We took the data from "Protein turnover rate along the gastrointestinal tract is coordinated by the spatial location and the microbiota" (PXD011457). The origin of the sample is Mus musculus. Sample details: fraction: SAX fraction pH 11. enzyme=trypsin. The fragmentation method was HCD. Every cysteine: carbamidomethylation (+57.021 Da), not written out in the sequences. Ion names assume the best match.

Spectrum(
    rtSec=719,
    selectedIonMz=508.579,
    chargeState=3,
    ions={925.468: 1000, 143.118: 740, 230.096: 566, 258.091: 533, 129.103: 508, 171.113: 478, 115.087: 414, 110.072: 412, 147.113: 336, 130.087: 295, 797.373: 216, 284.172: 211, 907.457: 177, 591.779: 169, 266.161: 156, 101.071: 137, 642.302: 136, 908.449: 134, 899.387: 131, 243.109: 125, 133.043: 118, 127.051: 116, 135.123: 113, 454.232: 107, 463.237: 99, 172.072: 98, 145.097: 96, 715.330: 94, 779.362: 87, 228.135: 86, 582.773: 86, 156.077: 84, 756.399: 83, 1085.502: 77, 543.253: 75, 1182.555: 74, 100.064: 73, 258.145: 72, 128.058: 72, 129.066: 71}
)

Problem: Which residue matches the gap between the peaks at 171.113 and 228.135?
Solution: A gap of 57.022 fits glycine (G), residue mass 57.021.

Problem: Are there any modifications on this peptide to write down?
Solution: Negative.

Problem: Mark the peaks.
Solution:
y7: 925.468
a2: 143.118
internal PC-28: 230.096
internal PC: 258.091
y1-18: 129.103
b2: 171.113
immonium H: 110.072
y1: 147.113
y1-17: 130.087
y2: 284.172
y7-18: 907.457
y9^2+: 591.779
y2-18: 266.161
internal AG-28: 101.071
internal PICRD: 642.302
y7-17: 908.449
internal AGN: 243.109
immonium C(cam): 133.043
y7-18^2+: 454.232
y7^2+: 463.237
internal GN: 172.072
y5: 715.330
internal PICRDH: 779.362
b3: 228.135
y9-18^2+: 582.773
y8: 1085.502
y8^2+: 543.253
y9: 1182.555
internal AG: 129.066

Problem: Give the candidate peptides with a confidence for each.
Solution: VAGNPCPICRDHK
Conf.: 99%

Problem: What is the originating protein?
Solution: Small ribosomal subunit protein mS40 (Mrps18b, Q99N84), residues 98 to 110.